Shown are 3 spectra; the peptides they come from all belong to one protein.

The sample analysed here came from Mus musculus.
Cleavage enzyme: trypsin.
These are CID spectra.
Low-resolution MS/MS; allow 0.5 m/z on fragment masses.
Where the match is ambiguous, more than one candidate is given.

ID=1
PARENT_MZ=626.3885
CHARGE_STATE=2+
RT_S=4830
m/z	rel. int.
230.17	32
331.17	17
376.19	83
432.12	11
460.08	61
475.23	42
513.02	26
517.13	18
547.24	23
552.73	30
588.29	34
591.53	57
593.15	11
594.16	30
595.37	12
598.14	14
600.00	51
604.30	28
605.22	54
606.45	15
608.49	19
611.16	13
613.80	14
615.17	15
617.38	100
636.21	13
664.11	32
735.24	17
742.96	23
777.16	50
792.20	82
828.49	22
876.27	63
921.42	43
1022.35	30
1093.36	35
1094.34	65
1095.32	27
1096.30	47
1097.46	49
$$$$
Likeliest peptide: [+229.1629]-TEGFLVK[+229.1629] (prob. 99%)
Ions assigned: p-H2O^2 617.38, y1 376.19, y5 792.20, b6 876.27, b2 460.08, b5 777.16, y6 921.42, y2 475.23, y3 588.29, b4 664.11, b3 517.13, y4 735.24, b1 331.17, a4 636.21, a2 432.12

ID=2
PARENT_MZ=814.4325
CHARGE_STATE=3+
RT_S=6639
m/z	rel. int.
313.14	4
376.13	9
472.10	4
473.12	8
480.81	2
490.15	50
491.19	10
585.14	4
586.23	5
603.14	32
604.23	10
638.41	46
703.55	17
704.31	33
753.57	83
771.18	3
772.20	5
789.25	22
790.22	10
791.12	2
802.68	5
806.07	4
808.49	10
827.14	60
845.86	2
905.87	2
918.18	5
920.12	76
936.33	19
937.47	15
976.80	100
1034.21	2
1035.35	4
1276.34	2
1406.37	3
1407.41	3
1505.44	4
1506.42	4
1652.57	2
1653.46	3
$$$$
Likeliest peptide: [+229.1629]-ELPYDLEDAMVFWINK[+229.1629] (prob. 99%)
Ions assigned: b14^2 976.80, b11^2 753.57, b13^2 920.12, b12^2 827.14, y2 490.15, b9^2 638.41, y3 603.14, y4 789.25, y5 936.33, b10^2 703.55, y2 M+1 491.19, y4 M+1 790.22, y3 M+1 604.23, p-H2O^3 808.49, y1 376.13, y2-NH3 473.12, y3-NH3 586.23, y4-NH3 772.20, y6 1035.35, b11 M+1 1506.42, b11 1505.44, y3-H2O 585.14, b10 1406.37, b10 M+1 1407.41, y4-H2O 771.18, b12 1652.57

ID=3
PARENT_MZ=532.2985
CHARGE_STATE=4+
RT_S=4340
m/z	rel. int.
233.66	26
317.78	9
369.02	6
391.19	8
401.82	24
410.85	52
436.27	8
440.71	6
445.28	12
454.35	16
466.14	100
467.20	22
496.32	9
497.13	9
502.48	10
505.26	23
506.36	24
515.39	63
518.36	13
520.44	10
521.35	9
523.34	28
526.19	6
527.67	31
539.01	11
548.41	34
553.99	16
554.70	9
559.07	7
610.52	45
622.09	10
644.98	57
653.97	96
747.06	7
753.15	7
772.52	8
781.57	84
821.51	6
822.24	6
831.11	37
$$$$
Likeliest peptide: [+229.1629]-APVHFVEPLSPTGVPGHR (prob. 99%)
Ions assigned: y4 466.14, b10^2 653.97, b13^2 781.57, b10-H2O^2 644.98, y8^2 410.85, b9^2 610.52, b14^2 831.11, p-H2O^4 527.67, y4^2 233.66, b7^2 505.26, y4 M+1 467.20, b8^2 553.99, y9^2 454.35, y9-H2O^2 445.28, y6 622.09, b4^2 317.78, b13-H2O^2 772.52, b5^2 391.19, y14^2 747.06, b12^2 753.15, y11^2 559.07, b6^2 440.71, y3 369.02

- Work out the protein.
  Calmodulin-regulated spectrin-associated protein 1 (Camsap1, A2AHC3).